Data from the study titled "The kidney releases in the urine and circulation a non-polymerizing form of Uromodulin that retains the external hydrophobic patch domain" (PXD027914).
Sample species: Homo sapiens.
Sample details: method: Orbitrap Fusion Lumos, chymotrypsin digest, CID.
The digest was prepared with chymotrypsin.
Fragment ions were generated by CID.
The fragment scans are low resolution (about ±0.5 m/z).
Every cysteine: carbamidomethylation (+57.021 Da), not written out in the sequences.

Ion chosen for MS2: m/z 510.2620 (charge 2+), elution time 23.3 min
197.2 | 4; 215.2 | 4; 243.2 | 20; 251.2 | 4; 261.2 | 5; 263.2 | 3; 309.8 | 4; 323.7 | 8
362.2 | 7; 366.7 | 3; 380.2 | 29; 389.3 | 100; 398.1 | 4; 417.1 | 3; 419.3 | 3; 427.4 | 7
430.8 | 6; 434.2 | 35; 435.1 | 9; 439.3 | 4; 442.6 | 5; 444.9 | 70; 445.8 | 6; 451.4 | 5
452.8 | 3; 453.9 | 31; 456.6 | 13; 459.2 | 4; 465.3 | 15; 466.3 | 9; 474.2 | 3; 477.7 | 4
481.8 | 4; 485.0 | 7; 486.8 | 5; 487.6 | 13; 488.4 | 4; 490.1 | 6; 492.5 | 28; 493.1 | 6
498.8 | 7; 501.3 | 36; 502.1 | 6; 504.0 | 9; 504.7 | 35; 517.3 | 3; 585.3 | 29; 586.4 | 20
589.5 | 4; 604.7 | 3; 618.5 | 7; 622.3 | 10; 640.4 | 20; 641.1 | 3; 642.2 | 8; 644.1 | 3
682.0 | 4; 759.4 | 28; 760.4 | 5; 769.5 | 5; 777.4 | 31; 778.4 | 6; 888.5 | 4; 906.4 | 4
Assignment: IEHELHEL
Assignment confidence: 99%
Calculated monoisotopic mass: 1018.5084 Da | Precursor mass error: +1.1 ppm | Intensity explained: 51% | Bonds covered: 5 of 7 | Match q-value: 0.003 | Source protein: Glutaminyl-peptide cyclotransferase (QPCT, Q16769) | Residues: 274-281 | Taxon: Homo sapiens | Termini: one end was not made by the enzyme | Order not shown by the fragments: E4-L5, E7-L8
Matched peaks: 261.2 -> y2, 640.4 -> y5, 777.4 -> y6, 389.3 -> y6^2, 906.4 -> y7, 453.9 -> y7^2, 243.2 -> b2, 380.2 -> b3, 622.3 -> b5, 759.4 -> b6, 362.2 -> b3-H2O, 215.2 -> a2, 444.9 -> b7^2 or y7-H2O^2, 501.3 -> precursor-H2O^2, 760.4 -> b6 iso1, 778.4 -> y6 iso1